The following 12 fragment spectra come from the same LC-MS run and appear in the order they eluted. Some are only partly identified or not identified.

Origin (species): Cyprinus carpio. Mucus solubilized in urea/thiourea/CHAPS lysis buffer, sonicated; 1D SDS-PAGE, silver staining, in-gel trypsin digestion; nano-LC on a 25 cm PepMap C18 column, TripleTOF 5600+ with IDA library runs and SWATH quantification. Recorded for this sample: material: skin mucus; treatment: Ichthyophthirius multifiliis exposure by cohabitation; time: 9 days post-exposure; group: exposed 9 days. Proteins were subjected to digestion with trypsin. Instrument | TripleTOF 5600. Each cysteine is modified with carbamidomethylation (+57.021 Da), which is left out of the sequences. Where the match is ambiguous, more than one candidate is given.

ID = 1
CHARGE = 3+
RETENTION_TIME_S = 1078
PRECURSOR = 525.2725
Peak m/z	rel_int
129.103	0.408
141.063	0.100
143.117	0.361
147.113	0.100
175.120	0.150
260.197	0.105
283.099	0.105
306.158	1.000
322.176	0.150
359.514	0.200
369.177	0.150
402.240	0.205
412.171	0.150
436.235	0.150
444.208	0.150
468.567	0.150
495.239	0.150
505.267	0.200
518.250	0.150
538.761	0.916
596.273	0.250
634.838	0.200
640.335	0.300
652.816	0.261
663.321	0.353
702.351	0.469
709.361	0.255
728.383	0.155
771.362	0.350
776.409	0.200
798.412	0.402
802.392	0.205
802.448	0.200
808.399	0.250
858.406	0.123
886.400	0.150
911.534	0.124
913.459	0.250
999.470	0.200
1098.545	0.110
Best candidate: GLVLDHGARHPDMR [strong, 90%]
Chemical formula: C66H108N24O19S
Cleavages seen: 6 of 13
Precursor neutral mass: 1572.796 Da
Annotation:
| m/z | ion |
|---|---|
| 143.117 | a2 |
| 175.120 | y1 |
| 306.158 | y2 |
| 468.567 | y12³⁺ |
| 538.761 | y9²⁺ |
| 596.273 | y10²⁺ |
| 634.838 | b12²⁺ |
| 652.816 | y11²⁺ |
| 702.351 | y12²⁺ |

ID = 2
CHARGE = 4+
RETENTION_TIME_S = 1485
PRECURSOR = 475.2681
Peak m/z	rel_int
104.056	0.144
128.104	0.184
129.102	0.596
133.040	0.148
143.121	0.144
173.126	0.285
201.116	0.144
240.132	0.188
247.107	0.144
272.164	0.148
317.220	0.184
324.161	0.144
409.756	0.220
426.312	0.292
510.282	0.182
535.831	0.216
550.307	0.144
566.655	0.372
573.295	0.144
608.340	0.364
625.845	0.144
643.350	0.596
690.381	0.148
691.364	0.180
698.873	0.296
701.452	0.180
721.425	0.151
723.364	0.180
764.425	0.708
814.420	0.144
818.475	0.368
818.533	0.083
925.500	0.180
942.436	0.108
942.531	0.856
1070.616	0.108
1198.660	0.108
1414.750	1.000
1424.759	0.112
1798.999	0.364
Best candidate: VTGLIESQKPRPSVQMK [very strong, 99%]
Chemical formula: C82H144N24O25S
Cleavages seen: 8 of 16
Precursor neutral mass: 1897.043 Da
Annotation:
| m/z | ion |
|---|---|
| 129.102 | y1-H2O |
| 173.126 | a2 |
| 240.132 | b3-H2O |
| 566.655 | y15³⁺ |
| 643.350 | y11²⁺ |
| 698.873 | y12-H2O²⁺ |
| 764.425 | y13²⁺ |
| 925.500 | y8-NH3 |
| 942.531 | y8 |
| 1070.616 | y9 |
| 1198.660 | y10 |
| 1414.750 | y12 |
| 1798.999 | y16 |

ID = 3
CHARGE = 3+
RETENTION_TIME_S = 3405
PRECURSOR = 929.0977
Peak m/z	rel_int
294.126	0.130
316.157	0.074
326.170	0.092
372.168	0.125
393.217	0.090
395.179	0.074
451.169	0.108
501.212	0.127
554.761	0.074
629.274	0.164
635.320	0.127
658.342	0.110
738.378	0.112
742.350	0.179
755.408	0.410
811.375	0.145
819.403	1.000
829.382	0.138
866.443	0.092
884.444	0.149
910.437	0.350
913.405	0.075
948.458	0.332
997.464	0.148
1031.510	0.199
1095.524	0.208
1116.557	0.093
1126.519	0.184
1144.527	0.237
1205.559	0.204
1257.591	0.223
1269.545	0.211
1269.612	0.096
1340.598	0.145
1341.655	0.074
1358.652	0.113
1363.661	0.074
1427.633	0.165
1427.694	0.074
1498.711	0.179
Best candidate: EYLQWVM[Oxidation]NSKTYMNIMNANQYK [very weak, 30%]; else EYLQWVMNSKTYM[Oxidation]NIMNANQYK [very weak, 25%]
The site of the modification is ambiguous.
Precursor neutral mass: 2784.271 Da
Annotation (top candidate):
| m/z | ion |
|---|---|
| 819.403 | b6 |
| 910.437 | y15²⁺ |
| 1095.524 | y9 |
| 1126.519 | y18²⁺ |

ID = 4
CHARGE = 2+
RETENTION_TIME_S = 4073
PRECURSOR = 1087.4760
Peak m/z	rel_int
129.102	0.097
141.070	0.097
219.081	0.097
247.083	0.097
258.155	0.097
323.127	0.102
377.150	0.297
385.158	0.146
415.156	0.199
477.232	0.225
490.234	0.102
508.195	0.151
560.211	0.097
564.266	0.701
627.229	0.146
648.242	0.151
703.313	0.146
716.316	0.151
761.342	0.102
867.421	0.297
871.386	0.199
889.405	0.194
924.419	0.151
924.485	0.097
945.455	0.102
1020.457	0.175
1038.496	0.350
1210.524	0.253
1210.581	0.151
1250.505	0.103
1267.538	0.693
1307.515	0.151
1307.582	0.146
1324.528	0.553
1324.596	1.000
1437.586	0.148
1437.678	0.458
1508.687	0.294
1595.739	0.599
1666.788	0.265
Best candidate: GGFDMASALGGGDNGFGVSSNEK [very strong, 99%]
Chemical formula: C90H136N26O35S
Cleavages seen: 13 of 22
Precursor neutral mass: 2172.937 Da
Annotation:
| m/z | ion |
|---|---|
| 129.102 | y1-H2O |
| 377.150 | b4 |
| 477.232 | y4 |
| 508.195 | b5 |
| 564.266 | y5 |
| 648.242 | b7-H2O |
| 703.313 | y7-NH3 |
| 867.421 | y8 |
| 889.405 | b10-H2O |
| 1020.457 | y10-H2O |
| 1038.496 | y10 |
| 1210.524 | y12 |
| 1250.505 | b14 |
| 1267.538 | y13 |
| 1307.515 | b15 |
| 1307.582 | y14-NH3 |
| 1324.596 | y14 |
| 1437.586 | b16-NH3 |
| 1437.678 | y15 |
| 1508.687 | y16 |
| 1595.739 | y17 |
| 1666.788 | y18 |

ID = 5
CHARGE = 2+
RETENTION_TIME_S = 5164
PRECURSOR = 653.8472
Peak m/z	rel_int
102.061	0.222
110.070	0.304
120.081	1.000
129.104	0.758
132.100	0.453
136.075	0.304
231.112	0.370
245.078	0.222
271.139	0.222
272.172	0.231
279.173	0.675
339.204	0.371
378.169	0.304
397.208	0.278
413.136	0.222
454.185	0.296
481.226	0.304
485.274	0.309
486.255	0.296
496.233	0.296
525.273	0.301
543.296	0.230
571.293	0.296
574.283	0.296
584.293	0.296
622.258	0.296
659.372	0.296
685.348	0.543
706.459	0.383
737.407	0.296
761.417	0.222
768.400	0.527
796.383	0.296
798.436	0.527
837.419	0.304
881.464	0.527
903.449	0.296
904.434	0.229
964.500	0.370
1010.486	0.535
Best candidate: LTAAQAELTEFI [strong, 90%]
Chemical formula: C59H95N13O20
Cleavages seen: 5 of 11
Precursor neutral mass: 1305.680 Da
Annotation:
| m/z | ion |
|---|---|
| 120.081 | immonium F |
| 132.100 | y1 |
| 271.139 | int AAQ |
| 279.173 | y2 |
| 339.204 | b4-H2O |
| 378.169 | int TEF |
| 485.274 | b5 |
| 685.348 | b7 |
| 798.436 | b8 |
| 881.464 | b9-H2O |

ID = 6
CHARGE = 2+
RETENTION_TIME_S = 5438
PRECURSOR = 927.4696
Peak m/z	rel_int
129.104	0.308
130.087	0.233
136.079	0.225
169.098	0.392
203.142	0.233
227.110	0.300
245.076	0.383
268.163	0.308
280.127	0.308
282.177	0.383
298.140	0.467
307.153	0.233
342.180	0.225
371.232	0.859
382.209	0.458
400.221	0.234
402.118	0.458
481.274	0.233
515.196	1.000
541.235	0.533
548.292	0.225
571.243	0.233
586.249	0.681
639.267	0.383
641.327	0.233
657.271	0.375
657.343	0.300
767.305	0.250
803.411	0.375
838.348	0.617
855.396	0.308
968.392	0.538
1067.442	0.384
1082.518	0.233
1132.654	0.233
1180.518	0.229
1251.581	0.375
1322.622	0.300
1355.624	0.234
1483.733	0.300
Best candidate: VGGVSVPNVDDPEAFPALA [weak, 60%]
Precursor neutral mass: 1852.925 Da
Annotation:
| m/z | ion |
|---|---|
| 129.104 | a2 |
| 203.142 | y2 |
| 371.232 | y4 |
| 382.209 | b5-H2O |
| 400.221 | b5 |
| 481.274 | b6-H2O |
| 1355.624 | y13 |
| 1483.733 | b15 |

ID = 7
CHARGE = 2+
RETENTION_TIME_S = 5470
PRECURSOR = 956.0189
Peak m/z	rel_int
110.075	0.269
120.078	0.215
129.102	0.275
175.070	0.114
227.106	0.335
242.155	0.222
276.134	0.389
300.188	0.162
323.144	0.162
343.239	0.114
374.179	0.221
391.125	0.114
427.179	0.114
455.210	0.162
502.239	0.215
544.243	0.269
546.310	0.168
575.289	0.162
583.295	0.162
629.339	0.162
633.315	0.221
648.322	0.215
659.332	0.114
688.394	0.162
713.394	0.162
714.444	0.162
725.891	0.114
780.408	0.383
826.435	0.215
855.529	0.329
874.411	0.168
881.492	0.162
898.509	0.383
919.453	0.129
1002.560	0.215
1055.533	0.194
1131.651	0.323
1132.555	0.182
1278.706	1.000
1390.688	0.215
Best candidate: KLTGKDVIFEFPEFQL [strong, 90%]
Chemical formula: C92H139N19O25
Cleavages seen: 6 of 15
Precursor neutral mass: 1910.023 Da
Annotation:
| m/z | ion |
|---|---|
| 343.239 | b3 |
| 633.315 | y5 |
| 688.394 | b12²⁺ |
| 780.408 | y6 |
| 826.435 | b14²⁺ |
| 855.529 | b8 |
| 1131.651 | b10 |
| 1278.706 | b11 |

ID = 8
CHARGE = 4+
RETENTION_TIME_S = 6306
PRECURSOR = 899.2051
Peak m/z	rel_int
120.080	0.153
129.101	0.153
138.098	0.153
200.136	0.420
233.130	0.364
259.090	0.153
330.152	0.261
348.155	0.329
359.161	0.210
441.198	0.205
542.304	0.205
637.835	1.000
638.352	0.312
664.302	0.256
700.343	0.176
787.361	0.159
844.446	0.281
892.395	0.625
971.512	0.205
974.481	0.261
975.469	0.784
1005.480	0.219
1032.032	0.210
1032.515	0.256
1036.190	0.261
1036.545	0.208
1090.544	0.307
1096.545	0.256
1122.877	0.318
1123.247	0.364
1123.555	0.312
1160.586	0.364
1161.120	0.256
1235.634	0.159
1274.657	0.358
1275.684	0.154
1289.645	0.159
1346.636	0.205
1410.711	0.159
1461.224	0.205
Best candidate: NLPYSVTQEELKEIFDQAVDIRIPMGNSGSSR [strong, 90%]
Chemical formula: C155H249N43O53S
Cleavages seen: 12 of 31
Precursor neutral mass: 3592.791 Da
Annotation:
| m/z | ion |
|---|---|
| 120.080 | immonium F |
| 200.136 | a2 |
| 348.155 | int PYS |
| 637.835 | y12²⁺ |
| 664.302 | y7 |
| 844.446 | y16²⁺ |
| 892.395 | y9 |
| 975.469 | y18²⁺ |
| 1005.480 | y10 |
| 1032.032 | y19²⁺ |
| 1032.515 | b9 |
| 1036.190 | y28³⁺ |
| 1090.544 | y29³⁺ |
| 1096.545 | y20²⁺ |
| 1122.877 | y30³⁺ |
| 1160.586 | b20²⁺ |
| 1274.657 | y12 |

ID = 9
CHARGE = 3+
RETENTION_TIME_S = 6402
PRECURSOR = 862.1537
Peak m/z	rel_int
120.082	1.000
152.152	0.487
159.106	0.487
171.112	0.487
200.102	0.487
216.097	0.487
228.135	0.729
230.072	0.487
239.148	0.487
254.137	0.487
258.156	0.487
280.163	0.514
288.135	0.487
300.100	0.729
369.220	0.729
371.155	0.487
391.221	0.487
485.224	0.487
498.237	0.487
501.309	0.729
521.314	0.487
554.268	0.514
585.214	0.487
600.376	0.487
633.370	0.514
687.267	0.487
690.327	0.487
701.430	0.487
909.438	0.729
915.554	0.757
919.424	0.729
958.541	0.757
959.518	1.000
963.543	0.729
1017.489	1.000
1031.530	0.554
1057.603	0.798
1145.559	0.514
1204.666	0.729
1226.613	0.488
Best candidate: GIPPLVNLLNSPSPQVQETVAAALR [strong, 90%]
Chemical formula: C115H194N32O35
Cleavages seen: 6 of 24
Precursor neutral mass: 2583.439 Da
Annotation:
| m/z | ion |
|---|---|
| 171.112 | b2 |
| 501.309 | y5 |
| 600.376 | y6 |
| 701.430 | y7 |
| 958.541 | y9 |
| 1057.603 | y10 |

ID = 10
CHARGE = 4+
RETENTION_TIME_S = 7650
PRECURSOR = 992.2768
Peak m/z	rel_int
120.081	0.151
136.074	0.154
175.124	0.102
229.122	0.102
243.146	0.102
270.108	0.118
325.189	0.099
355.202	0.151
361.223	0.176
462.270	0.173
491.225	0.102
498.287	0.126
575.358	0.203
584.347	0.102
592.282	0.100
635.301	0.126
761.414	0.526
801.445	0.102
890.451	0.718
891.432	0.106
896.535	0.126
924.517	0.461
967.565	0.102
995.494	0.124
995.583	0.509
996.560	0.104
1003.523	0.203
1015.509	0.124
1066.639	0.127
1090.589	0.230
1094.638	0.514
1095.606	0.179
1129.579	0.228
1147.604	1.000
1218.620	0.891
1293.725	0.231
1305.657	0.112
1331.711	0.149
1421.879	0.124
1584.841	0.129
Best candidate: ANLEQRLVAVQAQYQTQFFSLAQLAGSLEGELTSVR [strong, 90%]
Chemical formula: C175H281N49O56
Cleavages seen: 15 of 35
Precursor neutral mass: 3965.078 Da
Annotation:
| m/z | ion |
|---|---|
| 120.081 | immonium F |
| 136.074 | immonium Y |
| 361.223 | y3 |
| 462.270 | y4 |
| 491.225 | int QAQY |
| 498.287 | b9²⁺ |
| 575.358 | y5 |
| 761.414 | y7 |
| 890.451 | y8 |
| 896.535 | a8 |
| 924.517 | b8 |
| 967.565 | a9 |
| 995.583 | b9 |
| 1003.523 | y9 |
| 1066.639 | a10 |
| 1090.589 | y10 |
| 1094.638 | b10 |
| 1129.579 | y11-H2O |
| 1147.604 | y11 |
| 1218.620 | y12 |
| 1293.725 | b12 |
| 1331.711 | y13 |
| 1584.841 | b14 |

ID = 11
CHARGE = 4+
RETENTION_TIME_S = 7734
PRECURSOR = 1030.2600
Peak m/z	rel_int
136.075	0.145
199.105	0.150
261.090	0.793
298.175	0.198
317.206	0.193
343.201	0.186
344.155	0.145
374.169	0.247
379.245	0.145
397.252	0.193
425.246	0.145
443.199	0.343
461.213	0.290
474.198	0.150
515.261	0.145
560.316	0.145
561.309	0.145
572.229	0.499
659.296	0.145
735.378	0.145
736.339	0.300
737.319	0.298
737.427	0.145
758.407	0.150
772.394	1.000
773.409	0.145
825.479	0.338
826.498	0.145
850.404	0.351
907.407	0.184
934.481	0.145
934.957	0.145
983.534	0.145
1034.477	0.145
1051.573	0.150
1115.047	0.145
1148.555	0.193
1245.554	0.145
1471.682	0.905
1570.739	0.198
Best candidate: [Acetyl]-AM[Oxidation]ISEFLGQLTLQLGGGDPTYPTVVPEPNFDPDKDAAR [strong, 90%]
Chemical formula: C183H281N45O61S
Cleavages seen: 14 of 37
Precursor neutral mass: 4117.011 Da
Annotation:
| m/z | ion |
|---|---|
| 136.075 | immonium Y |
| 199.105 | int PT |
| 261.090 | b2 |
| 298.175 | int PTV |
| 374.169 | b3 |
| 443.199 | b4-H2O |
| 461.213 | b4 |
| 474.198 | int PNFD |
| 560.316 | y5 |
| 572.229 | b5-H2O |
| 736.339 | y13²⁺ |
| 737.319 | b6 |
| 772.394 | y7 |
| 850.404 | b7 |
| 907.407 | b8 |
| 934.481 | y17²⁺ |
| 1034.477 | y9 |
| 1115.047 | y20²⁺ |
| 1148.555 | b10 |
| 1471.682 | y13 |
| 1570.739 | y14 |

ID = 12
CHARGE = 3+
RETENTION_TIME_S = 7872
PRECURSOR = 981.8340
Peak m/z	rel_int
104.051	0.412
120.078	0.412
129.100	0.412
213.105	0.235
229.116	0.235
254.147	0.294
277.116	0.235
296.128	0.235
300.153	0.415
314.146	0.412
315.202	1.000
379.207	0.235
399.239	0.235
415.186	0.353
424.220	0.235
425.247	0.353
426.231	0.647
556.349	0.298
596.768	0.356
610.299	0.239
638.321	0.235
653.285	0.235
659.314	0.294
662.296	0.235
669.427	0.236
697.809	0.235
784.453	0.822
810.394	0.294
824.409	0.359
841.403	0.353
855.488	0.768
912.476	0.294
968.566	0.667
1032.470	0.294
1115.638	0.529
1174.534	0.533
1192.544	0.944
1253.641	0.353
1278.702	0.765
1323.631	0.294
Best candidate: TPDTPFSLFEGMAGTIYFLADLLQPAK [strong, 90%]
Chemical formula: C138H207N29O40S
Cleavages seen: 10 of 26
Precursor neutral mass: 2942.480 Da
Annotation:
| m/z | ion |
|---|---|
| 104.051 | immonium M |
| 120.078 | immonium F |
| 229.116 | int DL |
| 277.116 | int FE |
| 296.128 | b3-H2O |
| 300.153 | int LAD |
| 315.202 | y3 |
| 415.186 | b4 |
| 424.220 | int IYF |
| 425.247 | y4-H2O |
| 426.231 | y4-NH3 |
| 556.349 | y5 |
| 669.427 | y6 |
| 784.453 | y7 |
| 841.403 | b8-H2O |
| 855.488 | y8 |
| 968.566 | y9 |
| 1115.638 | y10 |
| 1174.534 | b11-H2O |
| 1192.544 | b11 |
| 1278.702 | y11 |